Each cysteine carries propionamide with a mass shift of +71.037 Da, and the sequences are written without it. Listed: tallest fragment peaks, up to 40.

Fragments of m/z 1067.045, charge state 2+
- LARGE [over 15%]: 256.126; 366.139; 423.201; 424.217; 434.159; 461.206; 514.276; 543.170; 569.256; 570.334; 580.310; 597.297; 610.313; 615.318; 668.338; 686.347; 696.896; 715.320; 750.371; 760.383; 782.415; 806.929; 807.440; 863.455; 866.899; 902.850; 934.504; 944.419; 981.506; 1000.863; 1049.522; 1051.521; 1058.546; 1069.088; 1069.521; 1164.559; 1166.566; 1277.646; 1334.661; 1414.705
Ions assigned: 750.37 -> y7; 863.46 -> y8 +I; 1049.52 -> y10 +GE; 1164.56 -> y11 +D; 1277.65 -> y12 +L; 1334.66 -> y13 +G; 615.32 -> b7; 686.35 -> b8 +A; 597.30 -> b7-H2O; 668.34 -> b8-H2O; 782.42 -> b9-NH3; 1058.55 -> precursor-NH3^2
Peptide call: ATLGGSQALGLDGEIGNFEVGK
Estimated confidence: 0.90
Formula: C92H149N25O33
Theoretical neutral mass: 2132.0750 Da
Explained intensity: 40%
Source protein: Guanine deaminase (GDA, Q9Y2T3)
Residues: 372-393
Species: Homo sapiens
Precursor neutral mass: 2132.075 Da
Peptide ends: one end was not made by the enzyme

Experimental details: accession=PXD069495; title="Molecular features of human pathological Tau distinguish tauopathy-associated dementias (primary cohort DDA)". Sample from Homo sapiens. Sample details: material: cerebral cortex; clinical group: chronic traumatic encephalopathy; extract: sarkosyl-insoluble fraction. Proteins were digested with trypsin. Data were collected on timsTOF Pro.